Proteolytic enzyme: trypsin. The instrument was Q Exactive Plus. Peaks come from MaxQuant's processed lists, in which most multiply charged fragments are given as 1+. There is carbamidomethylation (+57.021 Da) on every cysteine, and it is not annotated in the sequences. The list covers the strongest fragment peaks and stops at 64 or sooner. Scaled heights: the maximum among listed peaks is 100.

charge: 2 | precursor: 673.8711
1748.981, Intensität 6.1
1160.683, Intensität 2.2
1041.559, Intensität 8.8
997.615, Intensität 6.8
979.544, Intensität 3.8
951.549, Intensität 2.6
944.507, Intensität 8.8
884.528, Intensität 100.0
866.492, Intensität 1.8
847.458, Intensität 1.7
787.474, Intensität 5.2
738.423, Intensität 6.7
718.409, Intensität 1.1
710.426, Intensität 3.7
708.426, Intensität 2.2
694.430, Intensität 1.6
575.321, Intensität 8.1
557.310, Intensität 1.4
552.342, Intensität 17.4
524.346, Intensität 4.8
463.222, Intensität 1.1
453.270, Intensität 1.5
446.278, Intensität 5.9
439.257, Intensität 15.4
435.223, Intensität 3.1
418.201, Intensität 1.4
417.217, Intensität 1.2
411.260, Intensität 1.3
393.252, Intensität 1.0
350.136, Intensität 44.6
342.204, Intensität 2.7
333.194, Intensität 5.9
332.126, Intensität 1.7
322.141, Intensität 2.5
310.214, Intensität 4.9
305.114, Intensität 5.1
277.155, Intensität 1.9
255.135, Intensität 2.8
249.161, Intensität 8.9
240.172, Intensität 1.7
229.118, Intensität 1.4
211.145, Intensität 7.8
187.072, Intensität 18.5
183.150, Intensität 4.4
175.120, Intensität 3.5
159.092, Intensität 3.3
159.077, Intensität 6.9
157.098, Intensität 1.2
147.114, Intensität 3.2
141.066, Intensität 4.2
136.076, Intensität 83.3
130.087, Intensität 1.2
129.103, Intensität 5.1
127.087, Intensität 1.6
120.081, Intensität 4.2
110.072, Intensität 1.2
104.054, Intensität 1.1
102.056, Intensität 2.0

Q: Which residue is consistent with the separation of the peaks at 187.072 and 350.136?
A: Gap 163.064: tyrosine (Y), residue mass 163.063.

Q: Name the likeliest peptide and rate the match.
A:
1. GEYLPLVELWK: very high

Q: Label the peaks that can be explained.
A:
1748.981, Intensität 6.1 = ?
1160.683, Intensität 2.2 = y9
1041.559, Intensität 8.8 = ?
997.615, Intensität 6.8 = y8
979.544, Intensität 3.8 = ?
951.549, Intensität 2.6 = ?
944.507, Intensität 8.8 = ?
884.528, Intensität 100.0 = y7
866.492, Intensität 1.8 = ?
847.458, Intensität 1.7 = ?
787.474, Intensität 5.2 = y6
738.423, Intensität 6.7 = int. PLVELW
718.409, Intensität 1.1 = ?
710.426, Intensität 3.7 = ?
708.426, Intensität 2.2 = ?
694.430, Intensität 1.6 = ?
575.321, Intensität 8.1 = y4
557.310, Intensität 1.4 = y4-H2O
552.342, Intensität 17.4 = int. PLVEL
524.346, Intensität 4.8 = ?
463.222, Intensität 1.1 = b4
453.270, Intensität 1.5 = ?
446.278, Intensität 5.9 = y3
439.257, Intensität 15.4 = int. PLVE
435.223, Intensität 3.1 = a4
418.201, Intensität 1.4 = ?
417.217, Intensität 1.2 = ?
411.260, Intensität 1.3 = ?
393.252, Intensität 1.0 = ?
350.136, Intensität 44.6 = b3
342.204, Intensität 2.7 = int. LVE
333.194, Intensität 5.9 = y2
332.126, Intensität 1.7 = b3-H2O
322.141, Intensität 2.5 = a3
310.214, Intensität 4.9 = int. PLV
305.114, Intensität 5.1 = ?
277.155, Intensität 1.9 = int. YL
255.135, Intensität 2.8 = ?
249.161, Intensität 8.9 = int. YL-CO
240.172, Intensität 1.7 = ?
229.118, Intensität 1.4 = int. VE
211.145, Intensität 7.8 = int. LP
187.072, Intensität 18.5 = b2
183.150, Intensität 4.4 = int. LP-CO
175.120, Intensität 3.5 = ?
159.092, Intensität 3.3 = W immonium
159.077, Intensität 6.9 = a2
157.098, Intensität 1.2 = ?
147.114, Intensität 3.2 = y1
141.066, Intensität 4.2 = ?
136.076, Intensität 83.3 = Y immonium
130.087, Intensität 1.2 = y1-NH3
129.103, Intensität 5.1 = y1-H2O
127.087, Intensität 1.6 = ?
120.081, Intensität 4.2 = ?
110.072, Intensität 1.2 = ?
104.054, Intensität 1.1 = ?
102.056, Intensität 2.0 = E immonium

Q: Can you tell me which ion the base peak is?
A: The identity of the m/z 884.528 peak is y7: the last 7 residues (PLVELWK), charge 1+.